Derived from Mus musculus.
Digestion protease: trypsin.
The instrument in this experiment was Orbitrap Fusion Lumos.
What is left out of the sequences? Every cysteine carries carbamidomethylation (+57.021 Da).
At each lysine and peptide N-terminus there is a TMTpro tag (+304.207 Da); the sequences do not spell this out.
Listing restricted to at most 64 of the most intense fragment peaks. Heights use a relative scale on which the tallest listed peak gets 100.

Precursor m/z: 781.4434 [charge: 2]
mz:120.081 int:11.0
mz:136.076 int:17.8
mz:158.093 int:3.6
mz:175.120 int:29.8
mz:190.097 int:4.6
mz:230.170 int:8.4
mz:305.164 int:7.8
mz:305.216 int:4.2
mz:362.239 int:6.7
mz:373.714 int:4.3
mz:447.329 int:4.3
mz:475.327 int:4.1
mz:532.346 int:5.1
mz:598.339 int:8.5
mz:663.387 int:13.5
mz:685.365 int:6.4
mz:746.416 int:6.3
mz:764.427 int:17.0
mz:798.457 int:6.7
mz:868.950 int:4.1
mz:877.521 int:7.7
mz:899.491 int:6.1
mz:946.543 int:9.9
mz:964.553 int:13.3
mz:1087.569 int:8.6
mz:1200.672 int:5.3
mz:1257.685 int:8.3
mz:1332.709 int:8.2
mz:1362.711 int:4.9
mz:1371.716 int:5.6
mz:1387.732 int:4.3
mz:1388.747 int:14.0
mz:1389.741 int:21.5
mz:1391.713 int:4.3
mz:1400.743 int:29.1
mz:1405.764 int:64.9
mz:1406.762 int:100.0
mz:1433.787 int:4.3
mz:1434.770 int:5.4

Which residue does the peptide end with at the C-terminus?
Arginine, R.

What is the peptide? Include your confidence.
GLGMTLSYLFR
Reliability: very strong, 99%
Not ruled out: none close

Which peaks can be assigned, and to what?
F immonium at 120.08 | Y immonium at 136.08 | y1-NH3 at 158.09 | y1 at 175.12 | y2-NH3 at 305.16 | tag ion at 305.22 | b1 at 362.24 | a2 at 447.33 | b2 at 475.33 | b3 at 532.35 | y4 at 598.34 | b4 at 663.39 | y6 at 798.46 | b6 at 877.52 | b7-H2O at 946.54 | b7 at 964.55 | y9 at 1087.57

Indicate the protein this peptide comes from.
NADH dehydrogenase [ubiquinone] iron-sulfur protein 8, mitochondrial (Ndufs8, Q8K3J1), residues 69 to 79.

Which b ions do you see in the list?
b1, b2, b3, b4, b6 and b7.